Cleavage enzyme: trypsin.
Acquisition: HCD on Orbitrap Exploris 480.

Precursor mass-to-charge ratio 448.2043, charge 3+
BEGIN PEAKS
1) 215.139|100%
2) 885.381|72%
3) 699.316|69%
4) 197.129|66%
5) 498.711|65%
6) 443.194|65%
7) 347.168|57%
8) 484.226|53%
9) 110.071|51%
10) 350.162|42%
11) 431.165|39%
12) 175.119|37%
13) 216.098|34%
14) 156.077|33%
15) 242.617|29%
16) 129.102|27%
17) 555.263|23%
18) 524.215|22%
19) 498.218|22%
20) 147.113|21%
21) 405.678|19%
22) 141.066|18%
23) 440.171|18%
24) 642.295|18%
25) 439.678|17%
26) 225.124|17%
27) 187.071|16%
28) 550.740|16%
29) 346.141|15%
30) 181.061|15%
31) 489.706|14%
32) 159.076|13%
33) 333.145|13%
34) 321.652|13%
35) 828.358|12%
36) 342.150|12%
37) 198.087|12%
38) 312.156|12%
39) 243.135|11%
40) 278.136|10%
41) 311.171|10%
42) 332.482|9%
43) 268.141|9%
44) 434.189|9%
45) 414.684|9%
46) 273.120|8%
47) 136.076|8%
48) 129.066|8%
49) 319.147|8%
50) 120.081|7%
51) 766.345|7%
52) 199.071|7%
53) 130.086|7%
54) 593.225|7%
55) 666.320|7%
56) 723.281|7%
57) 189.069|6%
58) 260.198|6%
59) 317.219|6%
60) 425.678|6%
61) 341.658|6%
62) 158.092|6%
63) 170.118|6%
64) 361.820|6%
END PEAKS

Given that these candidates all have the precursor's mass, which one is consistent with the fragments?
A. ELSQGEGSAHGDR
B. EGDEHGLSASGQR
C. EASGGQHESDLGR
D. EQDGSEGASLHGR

Answer: A
For the b and y ions, the match counts are 16 for A, 2 for B, 1 for C and 1 for D.

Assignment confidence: 99%
Ions assigned:
m/z 110.071: immonium H
m/z 141.066: int SA-H2O
m/z 158.092: y1-NH3
m/z 159.076: int SA
m/z 175.119: y1
m/z 187.071: int GE
m/z 198.087: int SQ-H2O
m/z 215.139: a2
m/z 216.098: int SQ
m/z 225.124: b2-H2O
m/z 242.617: y4^2+
m/z 243.135: b2
m/z 273.120: y2-NH3
m/z 278.136: y5^2+
m/z 312.156: b3-H2O
m/z 321.652: y6^2+
m/z 347.168: y3
m/z 350.162: y7^2+
m/z 405.678: y8-H2O^2+
m/z 414.684: y8^2+
m/z 434.189: y9-H2O^2+
m/z 443.194: y9^2+
m/z 484.226: y4
m/z 498.218: b5-NH3
m/z 498.711: y10-NH3^2+
m/z 550.740: y11^2+
m/z 555.263: y5
m/z 642.295: y6
m/z 699.316: y7
m/z 828.358: y8
m/z 885.381: y9